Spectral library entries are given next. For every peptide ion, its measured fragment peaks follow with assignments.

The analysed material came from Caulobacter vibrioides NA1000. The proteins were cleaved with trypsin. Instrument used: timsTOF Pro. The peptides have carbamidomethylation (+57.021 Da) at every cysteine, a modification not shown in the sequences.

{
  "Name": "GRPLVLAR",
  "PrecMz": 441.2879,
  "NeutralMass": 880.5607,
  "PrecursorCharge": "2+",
  "x": [197.105,310.211,342.207,359.239,362.160,379.242,412.772,424.264,458.308,495.339,506.312,523.338,571.393,608.422,636.418,651.427,668.445,679.463,707.454,724.469,847.520,881.569],
  "rel": [0.012,0.036,0.016,0.035,0.012,0.011,0.012,0.030,0.069,0.055,0.029,0.086,0.053,0.054,0.061,0.013,0.503,0.036,0.084,0.034,0.030,1.000],
  "annotation": ["b2-NH3","int PLV","y3-NH3","y3","","","y7^2+","b4","y4","a5","b5-NH3","b5","y5","a6","b6","y6-NH3","y6","a7","b7","","","prec"]
}
Certainty: 0.99

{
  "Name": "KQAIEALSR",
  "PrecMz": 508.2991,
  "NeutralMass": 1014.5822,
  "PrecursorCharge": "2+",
  "x": [222.124,240.132,254.114,261.126,278.160,313.186,315.179,324.128,329.161,329.199,359.218,365.184,367.167,375.239,387.135,407.232,408.748,427.251,440.221,444.248,446.271,450.241,456.255,463.235,473.258,478.270,478.730,482.771,489.267,490.778,491.757,499.272,501.256,501.794,510.262,513.235,517.314,526.346,532.267,551.253,558.302,568.260,570.323,575.310,575.332,576.283,593.257,615.279,641.382,688.398,759.434,760.452,762.433,769.432,790.376,869.488,870.461,872.492,887.494,888.528,981.537,998.565,1014.584,1016.536],
  "rel": [0.042,0.051,0.020,0.024,0.030,0.033,0.021,0.029,0.022,0.025,0.033,0.056,0.024,0.026,0.029,0.020,0.020,0.024,0.028,0.071,0.067,0.023,0.023,0.028,0.028,0.055,0.029,0.029,0.019,0.022,0.022,0.024,0.034,0.023,0.041,0.028,0.034,0.023,0.034,0.025,0.019,0.021,0.032,0.319,0.048,0.021,0.029,0.019,0.029,0.074,0.310,0.109,0.050,0.019,0.334,0.069,0.157,0.026,0.238,0.034,0.111,0.266,1.000,0.143],
  "annotation": ["","b2-NH3","","","","int QAI","","","","","","","","y3","","","","int IEAL","","y8^2+","y4","","","","","","","","","","","","","","","","","","","","","","b5","y5","","","","","","y6","y7","","","","","y8-H2O","y8-NH3","","y8","","","","",""]
}
Certainty: 0.99

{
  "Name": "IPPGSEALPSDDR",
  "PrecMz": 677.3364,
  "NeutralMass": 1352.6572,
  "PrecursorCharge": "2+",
  "x": [230.049,230.140,312.153,325.120,336.011,337.220,373.156,377.143,432.168,439.105,457.203,479.523,492.200,500.221,510.655,541.183,560.245,560.260,562.256,563.256,586.792,589.256,590.314,593.477,611.793,620.776,621.244,621.813,622.295,625.257,644.286,644.354,652.329,653.324,653.340,667.783,668.271,669.237,680.504,702.329,702.354,716.279,765.416,773.388,821.393,863.479,884.431,929.458,951.411,952.339,957.511,958.487,977.414,989.454,1028.560,1029.550,1066.457,1143.513,1143.653,1144.548,1147.239,1157.608,1240.583,1353.664],
  "rel": [0.029,0.033,0.053,0.045,0.058,0.041,0.035,0.042,0.043,0.057,0.052,0.032,0.056,0.060,0.083,0.043,0.073,0.076,0.031,0.115,0.033,0.295,0.055,0.039,0.059,0.175,0.037,0.027,0.057,0.034,0.047,0.035,0.046,0.049,0.048,0.187,0.048,0.031,0.037,0.046,0.047,0.045,0.082,0.082,0.036,0.031,0.028,0.031,0.078,0.034,0.081,0.035,0.046,0.044,0.035,0.045,0.043,0.258,0.032,0.042,0.028,0.033,0.961,1.000],
  "annotation": ["","","","","","","","","","","","","y4","","","","","","","y11-H2O^2+","","y5","","","y12-H2O^2+","","","","","","","","b7","","","","","","","","y6","","b8","y7","","","","","","","","","","y9","","","","y11","","","","","y12","prec"]
}
Certainty: 0.99